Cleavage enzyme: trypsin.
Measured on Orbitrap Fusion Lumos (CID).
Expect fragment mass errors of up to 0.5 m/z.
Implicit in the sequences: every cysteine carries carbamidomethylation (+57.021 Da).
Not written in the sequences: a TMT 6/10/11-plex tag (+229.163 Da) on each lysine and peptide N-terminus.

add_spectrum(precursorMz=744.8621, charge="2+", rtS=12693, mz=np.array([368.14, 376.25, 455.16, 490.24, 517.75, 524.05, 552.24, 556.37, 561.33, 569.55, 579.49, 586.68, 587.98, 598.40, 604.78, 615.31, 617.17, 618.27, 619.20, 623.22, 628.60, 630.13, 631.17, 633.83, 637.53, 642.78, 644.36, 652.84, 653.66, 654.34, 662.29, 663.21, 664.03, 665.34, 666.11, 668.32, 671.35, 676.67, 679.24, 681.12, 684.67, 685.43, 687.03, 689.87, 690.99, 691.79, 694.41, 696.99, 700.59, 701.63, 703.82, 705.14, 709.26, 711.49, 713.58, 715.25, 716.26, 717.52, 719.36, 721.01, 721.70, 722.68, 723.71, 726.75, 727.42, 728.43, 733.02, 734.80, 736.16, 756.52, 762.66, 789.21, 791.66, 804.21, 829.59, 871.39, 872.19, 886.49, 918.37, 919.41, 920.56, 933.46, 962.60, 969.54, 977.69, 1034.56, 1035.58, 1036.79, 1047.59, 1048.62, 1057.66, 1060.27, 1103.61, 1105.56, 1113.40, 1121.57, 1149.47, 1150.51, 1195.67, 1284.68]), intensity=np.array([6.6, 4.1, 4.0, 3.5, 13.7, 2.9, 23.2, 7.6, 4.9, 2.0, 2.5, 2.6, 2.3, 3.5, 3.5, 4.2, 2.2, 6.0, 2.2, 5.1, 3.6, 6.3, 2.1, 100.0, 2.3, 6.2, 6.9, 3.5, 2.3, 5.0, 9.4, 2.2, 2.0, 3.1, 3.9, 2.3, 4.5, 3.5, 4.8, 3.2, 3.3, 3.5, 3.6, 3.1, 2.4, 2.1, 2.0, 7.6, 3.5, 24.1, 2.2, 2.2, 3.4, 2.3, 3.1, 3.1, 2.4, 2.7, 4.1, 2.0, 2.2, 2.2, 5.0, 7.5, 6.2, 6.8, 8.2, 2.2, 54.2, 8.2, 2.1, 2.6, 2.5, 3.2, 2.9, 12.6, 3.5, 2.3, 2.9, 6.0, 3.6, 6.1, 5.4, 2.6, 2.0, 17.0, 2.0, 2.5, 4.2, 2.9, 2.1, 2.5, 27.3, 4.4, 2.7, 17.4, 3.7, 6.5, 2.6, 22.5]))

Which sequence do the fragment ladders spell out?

Precursor m/z 744.8621, charge 2+, neutral mass 1487.710 Da.

y ladder, read from the C-terminal end, beginning with water plus a proton (19.018):
y2 368.14: +349.12 = a gap that may be W + Y (this step gives no order)
y3 455.16: +87.02 = S
y4 618.27: +163.11 = Y
y? 933.46: +315.19 = a gap that may be E + W (this step gives no order)
Delta mass, final y ion to intact peptide (MH+): 555.26 = a mass that would fit Y + Y, after taking off the terminal +229.16

The b ions, taken from the N-terminus, build up from a proton (1.007):
b? 556.37: +555.36 = a mass that would fit Y + Y, after taking off the terminal +229.16
b? 685.43: +129.06 = E
b? 756.52: +71.09 = A
b? 871.39: +114.87 = D
b? 1034.56: +163.17 = Y
b? 1121.57: +87.01 = S
b? 1284.68: +163.11 = Y
The whole peptide (MH+ - H2O) lies 186.03 above the last b ion, matching W

Partial sequence: [555.36 Da]EADYSYW.

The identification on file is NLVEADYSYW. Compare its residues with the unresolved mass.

Gap 555.36 -> (tmt)-NLV (555.358)
Whole peptide: calculated 1487.714 Da, measured 1487.710.

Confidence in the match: 99%
Peak assignments: {"y2+": 368.14, "y3+": 455.16, "b3+": 556.37, "y4+": 618.27, "y4+ iso1": 619.20, "b4-NH3+": 668.32, "b4+": 685.43, "y5-H2O+": 715.25, "prec-H2O++": 736.16, "b5+": 756.52, "b6+": 871.39, "b6+ iso1": 872.19, "y7+": 933.46, "b7+": 1034.56, "b7+ iso1": 1035.58, "b8-H2O+": 1103.61, "b8+": 1121.57, "b9+": 1284.68}